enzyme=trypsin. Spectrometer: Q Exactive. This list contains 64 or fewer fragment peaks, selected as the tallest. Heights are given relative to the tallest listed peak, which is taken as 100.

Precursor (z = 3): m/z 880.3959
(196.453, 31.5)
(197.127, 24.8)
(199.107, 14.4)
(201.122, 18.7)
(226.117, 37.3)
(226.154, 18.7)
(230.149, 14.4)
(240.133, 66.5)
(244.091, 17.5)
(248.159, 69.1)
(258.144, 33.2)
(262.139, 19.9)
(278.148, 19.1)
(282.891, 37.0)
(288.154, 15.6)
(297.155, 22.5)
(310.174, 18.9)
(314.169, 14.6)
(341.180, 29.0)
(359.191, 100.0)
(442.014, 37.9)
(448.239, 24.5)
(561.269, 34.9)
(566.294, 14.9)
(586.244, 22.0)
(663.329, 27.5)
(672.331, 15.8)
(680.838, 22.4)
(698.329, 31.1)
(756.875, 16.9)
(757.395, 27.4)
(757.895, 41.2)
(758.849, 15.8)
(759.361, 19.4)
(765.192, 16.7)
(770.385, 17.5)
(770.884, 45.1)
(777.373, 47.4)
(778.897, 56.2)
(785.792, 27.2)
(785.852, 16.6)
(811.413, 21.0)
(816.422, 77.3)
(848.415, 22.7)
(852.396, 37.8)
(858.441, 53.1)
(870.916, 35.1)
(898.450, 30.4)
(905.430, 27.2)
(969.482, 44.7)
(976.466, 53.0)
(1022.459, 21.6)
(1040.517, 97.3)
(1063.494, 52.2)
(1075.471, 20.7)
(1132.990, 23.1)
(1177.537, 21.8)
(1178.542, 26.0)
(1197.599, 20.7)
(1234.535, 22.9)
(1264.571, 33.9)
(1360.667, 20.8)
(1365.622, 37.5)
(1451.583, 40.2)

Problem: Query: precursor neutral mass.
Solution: 2638.166 Da [(m/z − 1.00728) × 3].

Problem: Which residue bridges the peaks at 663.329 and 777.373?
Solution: A residue mass of 114.043, that of asparagine (N), matches the observed gap of 114.044.

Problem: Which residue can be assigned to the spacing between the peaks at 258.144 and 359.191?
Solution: The step is 101.047; threonine (T) has residue mass 101.048 and matches it.

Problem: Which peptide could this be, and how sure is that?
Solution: ASVTPQASSDMAQTSNSAQNNTAETK
Chance of being right: 99%
Alternative assignments: none in contention

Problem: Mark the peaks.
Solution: a3+ (230.149); b3-H2O+ (240.133); y2+ (248.159); b3+ (258.144); internal SVT (288.154); internal PQA (297.155); b4-H2O+ (341.180); b4+ (359.191); y4+ (448.239); b6-H2O+ (566.294); internal PQASSD (586.244); y6+ (663.329); y7-H2O+ (759.361); y7+ (777.373); y8+ (905.430); y9+ (976.466); y10+ (1063.494); b11+ (1075.471); y11+ (1177.537); y11+ isotope (1178.542); y12+ (1264.571); y13+ (1365.622)

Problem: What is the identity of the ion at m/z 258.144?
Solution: The peak at m/z 258.144 is assigned to b3+, which represents the first 3 residues (ASV), charge 1+.